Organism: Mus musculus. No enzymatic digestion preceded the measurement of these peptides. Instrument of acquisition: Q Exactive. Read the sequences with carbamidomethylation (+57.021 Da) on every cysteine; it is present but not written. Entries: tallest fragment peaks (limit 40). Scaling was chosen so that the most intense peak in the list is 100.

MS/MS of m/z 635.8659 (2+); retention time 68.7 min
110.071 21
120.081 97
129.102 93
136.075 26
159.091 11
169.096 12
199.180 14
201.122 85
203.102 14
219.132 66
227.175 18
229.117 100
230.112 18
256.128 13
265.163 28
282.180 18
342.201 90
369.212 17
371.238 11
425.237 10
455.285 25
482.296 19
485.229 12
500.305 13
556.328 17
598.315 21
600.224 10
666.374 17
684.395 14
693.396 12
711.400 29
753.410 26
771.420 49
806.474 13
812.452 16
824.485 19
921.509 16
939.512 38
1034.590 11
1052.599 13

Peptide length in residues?
It contains 12 residues.

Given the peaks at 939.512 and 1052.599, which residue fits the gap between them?
The residue mass of leucine or isoleucine (L/I) is 113.084, which matches the gap of 113.087.

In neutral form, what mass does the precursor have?
1269.717 Da; that is (m/z − 1.00728) times 2.

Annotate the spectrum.
219.132 [y2 +LS], 500.305 [y5 +PAI], 229.117 [b2 +DI], 342.201 [b3 +L], 455.285 [b4 +L], 556.328 [b5 +T], 684.395 [b6 +Q], 771.420 [b7 +S], 939.512 [b9 +PA], 1052.599 [b10 +I], 482.296 [y5-H2O], 666.374 [b6-H2O], 753.410 [b7-H2O], 921.509 [b9-H2O], 1034.590 [b10-H2O], 201.122 [a2], 169.096 [int. PA], 199.180 [int. IL-CO], 227.175 [int. IL], 230.112 [int. TQ], 256.128 [int. SPA], 282.180 [int. PAI], 369.212 [int. SPAI]

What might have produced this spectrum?
DILLTQSPAILS
Probability correct: 0.99
Alternatives: none in contention

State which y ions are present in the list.
y2 and y5.